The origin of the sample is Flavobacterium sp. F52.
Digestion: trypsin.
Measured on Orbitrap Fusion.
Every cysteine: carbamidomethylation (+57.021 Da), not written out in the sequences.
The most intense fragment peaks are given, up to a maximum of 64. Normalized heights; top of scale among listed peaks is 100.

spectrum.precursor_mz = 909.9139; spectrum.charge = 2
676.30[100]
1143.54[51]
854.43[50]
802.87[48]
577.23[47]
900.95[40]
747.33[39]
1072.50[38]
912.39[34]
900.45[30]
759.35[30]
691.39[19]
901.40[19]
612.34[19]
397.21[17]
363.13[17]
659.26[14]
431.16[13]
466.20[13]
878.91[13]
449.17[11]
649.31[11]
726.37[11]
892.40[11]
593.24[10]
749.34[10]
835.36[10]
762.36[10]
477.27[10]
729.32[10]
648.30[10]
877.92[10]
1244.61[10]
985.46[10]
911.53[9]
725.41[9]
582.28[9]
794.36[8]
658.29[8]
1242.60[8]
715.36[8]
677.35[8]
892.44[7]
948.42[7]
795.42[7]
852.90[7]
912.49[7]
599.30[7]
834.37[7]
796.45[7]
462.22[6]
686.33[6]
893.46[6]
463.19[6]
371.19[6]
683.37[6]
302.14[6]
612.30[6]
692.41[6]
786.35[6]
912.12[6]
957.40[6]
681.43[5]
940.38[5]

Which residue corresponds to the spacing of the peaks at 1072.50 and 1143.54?
The interval measures 71.04 and matches alanine (A), residue mass 71.04.

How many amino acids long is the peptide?
The peptide has 17 residues.

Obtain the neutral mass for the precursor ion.
Neutral mass: 1817.813 Da; formula: (m/z − 1.00728) × 2.

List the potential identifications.
DVSM[Oxidation]QVASMGADTLSYK (confident, 99%)

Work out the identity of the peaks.
- b(6)+, 676.30
- y(11)+, 1143.54
- y(8)+, 854.43
- y(15)++, 802.87
- b(5)+, 577.23
- b(7)+, 747.33
- y(10)+, 1072.50
- y(14)++, 759.35
- precursor-NH3++, 901.40
- y(3)+, 397.21
- internal SM[Oxidation]Q, 363.13
- b(4)-H2O+, 431.16
- b(4)+, 449.17
- y(6)+, 726.37
- b(7)-H2O+, 729.32
- a(6)+, 648.30
- precursor-CH4SO++, 877.92
- y(9)+, 985.46
- y(15)-NH3++, 794.36
- b(6)-H2O+, 658.29
- y(12)+, 1242.60
- b(8)+, 834.37
- b(3)+, 302.14
- b(6)-CH4SO+, 612.30

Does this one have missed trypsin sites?
Count: 0.

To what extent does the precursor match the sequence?
A theoretical m/z of 909.9161 puts the error at -2.4 ppm.

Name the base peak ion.
m/z 676.30, ion b(6)+, the first 6 residues (DVSMQV), charge 1+.